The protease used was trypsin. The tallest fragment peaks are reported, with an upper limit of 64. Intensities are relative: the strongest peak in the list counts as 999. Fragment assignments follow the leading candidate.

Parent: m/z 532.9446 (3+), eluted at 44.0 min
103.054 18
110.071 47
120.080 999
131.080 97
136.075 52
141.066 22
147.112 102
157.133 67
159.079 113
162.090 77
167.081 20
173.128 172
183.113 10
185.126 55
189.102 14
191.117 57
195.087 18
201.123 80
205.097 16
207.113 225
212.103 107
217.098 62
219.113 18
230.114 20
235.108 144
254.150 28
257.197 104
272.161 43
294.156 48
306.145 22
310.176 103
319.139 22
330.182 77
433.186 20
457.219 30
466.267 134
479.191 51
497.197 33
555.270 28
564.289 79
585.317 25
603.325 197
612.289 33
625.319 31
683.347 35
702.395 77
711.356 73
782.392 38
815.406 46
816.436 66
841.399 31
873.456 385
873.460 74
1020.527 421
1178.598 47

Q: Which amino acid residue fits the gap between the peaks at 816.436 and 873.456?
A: Spacing 57.020 -> glycine (G), residue mass 57.021.

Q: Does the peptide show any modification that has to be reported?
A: None to report.

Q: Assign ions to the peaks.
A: 110.071 = H immonium, 120.080 = F immonium, 136.075 = Y immonium, 147.112 = y1, 173.128 = int(SI-CO), 183.113 = int(SI-H2O), 191.117 = int(AF-CO), 195.087 = int(HG), 201.123 = int(SI), 205.097 = int(FG), 207.113 = a2, 212.103 = int(ASA-H2O), 217.098 = b2-H2O, 219.113 = int(AF), 230.114 = int(ASA), 235.108 = b2, 254.150 = int(SIA-H2O), 272.161 = int(SIA), 294.156 = int(VHG), 306.145 = int(SAF), 310.176 = y2, 319.139 = int(FGN), 330.182 = b3-H2O, 457.219 = int(HGVY), 466.267 = y4, 603.325 = y5, 625.319 = y12^2, 702.395 = y6, 816.436 = y7, 873.456 = y8, 1020.527 = y9, 1178.598 = y11

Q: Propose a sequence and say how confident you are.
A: FSIASAFGNVHGVYK, 99%

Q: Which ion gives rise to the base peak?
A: m/z 120.080 is labelled F immonium, which refers to the immonium ion of phenylalanine.

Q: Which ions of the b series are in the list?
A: b2.

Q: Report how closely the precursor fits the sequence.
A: theoretical_mz=532.9438; error=+1.5 ppm.

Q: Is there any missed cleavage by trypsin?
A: Count: 0.